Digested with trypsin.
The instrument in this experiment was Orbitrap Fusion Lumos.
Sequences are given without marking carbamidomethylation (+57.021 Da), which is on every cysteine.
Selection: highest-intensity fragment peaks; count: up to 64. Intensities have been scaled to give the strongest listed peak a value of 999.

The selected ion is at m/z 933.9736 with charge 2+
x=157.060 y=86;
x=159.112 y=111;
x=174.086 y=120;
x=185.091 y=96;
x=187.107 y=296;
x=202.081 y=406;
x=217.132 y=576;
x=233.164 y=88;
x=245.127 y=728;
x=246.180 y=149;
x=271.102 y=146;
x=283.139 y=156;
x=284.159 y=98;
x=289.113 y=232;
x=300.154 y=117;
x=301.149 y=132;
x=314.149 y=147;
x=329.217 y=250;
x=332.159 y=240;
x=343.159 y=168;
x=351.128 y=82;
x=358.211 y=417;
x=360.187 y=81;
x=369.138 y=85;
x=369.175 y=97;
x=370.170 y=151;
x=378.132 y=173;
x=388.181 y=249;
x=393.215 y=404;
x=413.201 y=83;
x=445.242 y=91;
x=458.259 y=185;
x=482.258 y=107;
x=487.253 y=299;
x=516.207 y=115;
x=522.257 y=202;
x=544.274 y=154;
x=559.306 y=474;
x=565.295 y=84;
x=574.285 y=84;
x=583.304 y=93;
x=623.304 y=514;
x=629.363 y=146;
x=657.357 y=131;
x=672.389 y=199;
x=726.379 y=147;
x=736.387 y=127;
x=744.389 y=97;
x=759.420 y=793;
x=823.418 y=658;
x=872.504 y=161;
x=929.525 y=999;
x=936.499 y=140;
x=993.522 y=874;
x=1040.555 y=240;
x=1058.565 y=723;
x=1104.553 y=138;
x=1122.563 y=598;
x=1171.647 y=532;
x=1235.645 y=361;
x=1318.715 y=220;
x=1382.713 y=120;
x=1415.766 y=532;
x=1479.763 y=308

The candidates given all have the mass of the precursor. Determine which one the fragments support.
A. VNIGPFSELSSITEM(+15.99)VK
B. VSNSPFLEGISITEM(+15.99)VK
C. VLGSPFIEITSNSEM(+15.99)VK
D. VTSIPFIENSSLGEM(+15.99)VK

Select B (VSNSPFLEGISITEM(+15.99)VK). b and y ions that find a matching peak: 6 for A, 15 for B, 3 for C and 3 for D.

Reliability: 99%
Fragment annotation: 246.180 y2 | 393.215 y3 | 522.257 y4 | 623.304 y5 | 736.387 y6 | 823.418 y7 | 936.499 y8 | 993.522 y9 | 1122.563 y10 | 1235.645 y11 | 1382.713 y12 | 1479.763 y13 | 187.107 b2 | 301.149 b3 | 388.181 b4 | 329.217 y3-CH4SO | 458.259 y4-CH4SO | 559.306 y5-CH4SO | 672.389 y6-CH4SO | 759.420 y7-CH4SO | 872.504 y8-CH4SO | 929.525 y9-CH4SO | 1058.565 y10-CH4SO | 1104.553 y10-H2O | 1171.647 y11-CH4SO | 1318.715 y12-CH4SO | 1415.766 y13-CH4SO | 283.139 b3-H2O | 370.170 b4-H2O | 159.112 a2 | 360.187 a4 | 271.102 int(SNS-H2O) | 289.113 int(SNS) | 300.154 int(LEG) | 314.149 int(SPF-H2O) | 332.159 int(SPF) | 358.211 int(PFL) | 378.132 int(TEM(+15.99)) | 445.242 int(SPFL) | 487.253 int(PFLE) | 544.274 int(PFLEG) | 657.357 int(PFLEGI)